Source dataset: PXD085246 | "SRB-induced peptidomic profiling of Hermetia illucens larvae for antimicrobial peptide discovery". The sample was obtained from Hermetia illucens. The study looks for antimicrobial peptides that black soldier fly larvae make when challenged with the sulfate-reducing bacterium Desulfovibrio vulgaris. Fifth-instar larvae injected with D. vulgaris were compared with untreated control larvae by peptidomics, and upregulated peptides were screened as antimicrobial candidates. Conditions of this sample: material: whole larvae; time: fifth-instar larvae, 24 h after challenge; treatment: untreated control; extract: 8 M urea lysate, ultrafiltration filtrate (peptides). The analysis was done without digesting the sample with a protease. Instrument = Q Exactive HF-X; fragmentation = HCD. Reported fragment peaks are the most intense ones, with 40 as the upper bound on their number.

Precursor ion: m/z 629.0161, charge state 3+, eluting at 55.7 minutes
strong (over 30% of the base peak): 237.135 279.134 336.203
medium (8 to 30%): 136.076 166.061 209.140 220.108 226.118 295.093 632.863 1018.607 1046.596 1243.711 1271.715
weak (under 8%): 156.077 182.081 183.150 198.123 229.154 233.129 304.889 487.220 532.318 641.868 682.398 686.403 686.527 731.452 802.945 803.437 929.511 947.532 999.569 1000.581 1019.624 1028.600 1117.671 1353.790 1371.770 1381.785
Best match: VHVPVDRPVPVSVPQPY
Estimated confidence: 99%
Also possible: -
Modified residues: none; Formula: C88H137N23O23; Monoisotopic mass: 1884.0258 Da; Error: +0.4 ppm; Share of listed intensity explained: 65%; Bond coverage: 8 of 16; From protein: Uncharacterized protein (HERILL_LOCUS8358, A0A7R8URQ8); Measured neutral mass: 1884.026 Da; Residues the ladder does not order: V1-H2, P4-V5, D6-V9, P10-S12, P14-Q15
Ion assignments:
136.076	imm. Y
182.081	y1
198.123	internal PQ-CO
209.140	a2
226.118	internal PQ
237.135	b2
279.134	y2
336.203	b3
487.220	y4-NH3
532.318	b5
632.863	b12-H2O^2
641.868	b12^2
682.398	b13-H2O^2
999.569	b9
1000.581	b9 iso1
1353.790	a13
1381.785	b13